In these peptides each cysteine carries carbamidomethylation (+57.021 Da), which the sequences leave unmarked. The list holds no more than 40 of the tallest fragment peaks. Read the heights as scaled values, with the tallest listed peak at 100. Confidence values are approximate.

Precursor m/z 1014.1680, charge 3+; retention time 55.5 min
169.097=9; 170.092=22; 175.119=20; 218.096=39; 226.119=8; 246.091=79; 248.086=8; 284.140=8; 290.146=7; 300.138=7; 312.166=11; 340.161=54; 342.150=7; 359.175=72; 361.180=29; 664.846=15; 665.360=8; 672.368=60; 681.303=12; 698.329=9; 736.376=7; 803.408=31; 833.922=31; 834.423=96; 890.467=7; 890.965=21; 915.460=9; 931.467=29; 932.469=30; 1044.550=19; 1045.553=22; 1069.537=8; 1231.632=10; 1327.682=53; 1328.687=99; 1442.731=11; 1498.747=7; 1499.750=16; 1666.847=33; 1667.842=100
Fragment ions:
175.12 y1
290.15 y2
361.18 y3
672.37 y6
803.41 y7
931.47 y8
1044.55 y9
1327.68 y11
1498.75 y13
1666.85 y15
833.92 y15 2+
890.47 y16 2+
736.38 b13 2+
169.10 b2-H2O
226.12 int PAG
340.16 int PAGN
359.18 int NML
932.47 y8 isotope
1045.55 y9 isotope
Leading candidate: VSVNEAPYRNMLPAGNPWLQMPTIADR [0.90]
Molecular formula: C134H210N38O39S2
Matched intensity: 47%
Observed mass: 3039.482 Da

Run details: This one is from Homo sapiens. Precursor fragmentation: HCD.